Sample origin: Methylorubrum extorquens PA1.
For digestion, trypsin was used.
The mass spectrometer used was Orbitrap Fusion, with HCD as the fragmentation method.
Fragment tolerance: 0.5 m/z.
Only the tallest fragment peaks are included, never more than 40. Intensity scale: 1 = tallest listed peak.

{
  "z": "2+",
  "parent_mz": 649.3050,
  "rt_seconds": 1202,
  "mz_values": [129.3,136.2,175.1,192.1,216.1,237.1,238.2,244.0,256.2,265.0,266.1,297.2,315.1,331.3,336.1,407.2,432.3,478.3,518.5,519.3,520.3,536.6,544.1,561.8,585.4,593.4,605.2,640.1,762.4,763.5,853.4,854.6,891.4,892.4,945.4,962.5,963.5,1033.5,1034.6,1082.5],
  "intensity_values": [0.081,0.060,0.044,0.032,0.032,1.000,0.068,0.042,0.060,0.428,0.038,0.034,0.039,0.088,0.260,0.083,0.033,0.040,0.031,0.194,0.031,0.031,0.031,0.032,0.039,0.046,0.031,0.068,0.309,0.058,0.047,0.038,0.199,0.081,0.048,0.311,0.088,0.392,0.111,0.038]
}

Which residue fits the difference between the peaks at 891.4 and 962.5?
The residue mass of alanine (A) is 71.0, which matches the gap of 71.1.

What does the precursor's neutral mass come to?
1296.595 Da. Working: subtract the proton mass 1.00728 from the m/z, then multiply by 2.

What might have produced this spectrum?
TYAAENESTGVR
ID confidence: very strong, 99%

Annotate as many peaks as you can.
175.1 (y(1)); 331.3 (y(3)); 432.3 (y(4)); 519.3 (y(5)); 762.4 (y(7)); 891.4 (y(8)); 962.5 (y(9)); 1033.5 (y(10)); 265.0 (b(2)); 336.1 (b(3)); 407.2 (b(4)); 256.2 (y(2)-H2O); 945.4 (y(9)-NH3); 237.1 (a(2)); 136.2 (imm Y); 520.3 (y(5) isotope); 763.5 (y(7) isotope); 892.4 (y(8) isotope); 963.5 (y(9) isotope); 1034.6 (y(10) isotope)

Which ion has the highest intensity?
The peak at m/z 237.1 is a(2): the first 2 residues (TY), charge 1+, minus CO.

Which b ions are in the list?
b2, b3 and b4.

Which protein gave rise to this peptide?
SDR family NAD(P)-dependent oxidoreductase (KEC54_22170, A0AAX3WQI0), residues 171 to 182; number of other genes with the same peptide: 1.

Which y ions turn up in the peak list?
y1, y3, y4, y5, y7, y8, y9 and y10.